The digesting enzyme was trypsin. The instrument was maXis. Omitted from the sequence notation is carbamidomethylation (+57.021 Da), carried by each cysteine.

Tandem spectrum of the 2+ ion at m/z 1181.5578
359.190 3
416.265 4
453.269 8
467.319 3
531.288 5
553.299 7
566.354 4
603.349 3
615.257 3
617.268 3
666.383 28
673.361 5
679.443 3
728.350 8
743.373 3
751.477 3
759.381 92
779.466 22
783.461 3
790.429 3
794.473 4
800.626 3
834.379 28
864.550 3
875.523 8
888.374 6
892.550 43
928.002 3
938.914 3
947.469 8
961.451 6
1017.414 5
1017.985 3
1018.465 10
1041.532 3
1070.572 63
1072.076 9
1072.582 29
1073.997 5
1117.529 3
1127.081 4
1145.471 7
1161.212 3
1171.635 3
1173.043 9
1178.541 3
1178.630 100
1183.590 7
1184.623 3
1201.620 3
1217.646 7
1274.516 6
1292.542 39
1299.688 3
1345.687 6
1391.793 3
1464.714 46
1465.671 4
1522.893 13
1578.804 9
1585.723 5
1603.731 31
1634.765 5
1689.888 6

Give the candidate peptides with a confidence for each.
DVIDGDLCEQFPTLPMDLQR - 99%

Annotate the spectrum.
* 416.265 = y3
* 531.288 = y4
* 759.381 = y6
* 1070.572 = y9
* 1217.646 = y10
* 1345.687 = y11
* 673.361 = y11++
* 1634.765 = y13
* 1017.985 = y17++
* 615.257 = b6
* 728.350 = b7
* 888.374 = b8
* 1017.414 = b9
* 1145.471 = b10
* 1292.542 = b11
* 1603.731 = b14
* 1274.516 = b11-H2O
* 1585.723 = b14-H2O
* 1173.043 = p-NH3++

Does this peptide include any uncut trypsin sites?
Missed sites: 0.